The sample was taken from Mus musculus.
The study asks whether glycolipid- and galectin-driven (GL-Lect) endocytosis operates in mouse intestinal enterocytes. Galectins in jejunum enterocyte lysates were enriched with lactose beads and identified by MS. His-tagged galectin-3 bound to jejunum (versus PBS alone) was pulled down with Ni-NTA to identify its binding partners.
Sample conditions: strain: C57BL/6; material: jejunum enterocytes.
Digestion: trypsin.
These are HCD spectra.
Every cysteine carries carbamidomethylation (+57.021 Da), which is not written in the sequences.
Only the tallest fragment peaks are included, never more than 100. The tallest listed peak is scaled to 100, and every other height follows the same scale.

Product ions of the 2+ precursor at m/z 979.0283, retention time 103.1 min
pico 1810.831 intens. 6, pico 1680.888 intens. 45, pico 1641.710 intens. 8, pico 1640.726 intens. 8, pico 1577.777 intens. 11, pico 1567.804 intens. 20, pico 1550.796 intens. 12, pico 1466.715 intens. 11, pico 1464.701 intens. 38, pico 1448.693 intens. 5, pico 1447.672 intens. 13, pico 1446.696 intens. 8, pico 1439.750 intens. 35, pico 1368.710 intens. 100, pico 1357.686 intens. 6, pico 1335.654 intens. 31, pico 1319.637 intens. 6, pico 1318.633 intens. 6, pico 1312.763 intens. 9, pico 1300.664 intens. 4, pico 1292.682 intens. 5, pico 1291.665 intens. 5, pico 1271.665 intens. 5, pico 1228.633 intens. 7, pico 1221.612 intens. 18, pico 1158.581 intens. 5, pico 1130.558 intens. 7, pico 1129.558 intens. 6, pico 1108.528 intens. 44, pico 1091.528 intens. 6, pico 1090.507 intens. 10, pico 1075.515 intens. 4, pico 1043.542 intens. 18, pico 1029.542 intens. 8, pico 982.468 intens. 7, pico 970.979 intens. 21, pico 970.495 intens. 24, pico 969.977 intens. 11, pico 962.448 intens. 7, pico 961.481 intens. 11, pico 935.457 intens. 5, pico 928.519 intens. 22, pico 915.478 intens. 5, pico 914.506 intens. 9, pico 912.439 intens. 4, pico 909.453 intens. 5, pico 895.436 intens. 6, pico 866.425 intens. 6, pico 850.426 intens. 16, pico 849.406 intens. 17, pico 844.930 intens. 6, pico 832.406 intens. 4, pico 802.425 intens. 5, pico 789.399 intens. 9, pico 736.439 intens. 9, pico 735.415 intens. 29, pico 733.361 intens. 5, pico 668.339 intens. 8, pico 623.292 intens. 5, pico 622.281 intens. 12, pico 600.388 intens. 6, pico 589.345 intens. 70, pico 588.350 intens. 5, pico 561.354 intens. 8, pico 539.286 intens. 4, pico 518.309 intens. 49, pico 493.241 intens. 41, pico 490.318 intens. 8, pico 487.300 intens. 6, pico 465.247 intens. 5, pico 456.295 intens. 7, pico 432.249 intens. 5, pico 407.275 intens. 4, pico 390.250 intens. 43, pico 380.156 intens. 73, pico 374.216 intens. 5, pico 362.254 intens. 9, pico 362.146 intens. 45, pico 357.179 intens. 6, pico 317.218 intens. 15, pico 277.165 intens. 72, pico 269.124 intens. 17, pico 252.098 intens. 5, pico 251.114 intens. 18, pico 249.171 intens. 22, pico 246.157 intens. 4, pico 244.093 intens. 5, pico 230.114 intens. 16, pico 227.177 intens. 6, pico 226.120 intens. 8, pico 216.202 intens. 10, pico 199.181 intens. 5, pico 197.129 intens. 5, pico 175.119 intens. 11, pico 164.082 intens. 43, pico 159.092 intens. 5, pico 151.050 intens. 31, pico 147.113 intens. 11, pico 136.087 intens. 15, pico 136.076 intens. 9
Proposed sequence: (+26)-HLLQAPLDDAQEILQAR 85%; else anything else 15%
Calculated monoisotopic mass: 1956.0429 Da | Error: -0.4 ppm | Bonds covered: 15 of 16 | Species: Mus musculus | Measured neutral mass: 1956.042 Da
Annotation: 136.087 a1 | 164.082 b1 | 175.119 y1 | 199.181 int. LL-CO | 227.177 int. LL | 246.157 y2 | 249.171 a2 | 277.165 b2 | 362.254 a3 | 374.216 y3 | 390.250 b3 | 487.300 y4 | 518.309 b4 | 561.354 a5 | 589.345 b5 | 600.388 y5 | 914.506 b8 | 928.519 y8 | 1029.542 b9 | 1043.542 y9 | 1158.581 y10 | 1228.633 b11 | 1271.665 y11 | 1357.686 b12 | 1368.710 y12 | 1439.750 y13 | 1550.796 y14-NH3 | 1567.804 y14 | 1680.888 y15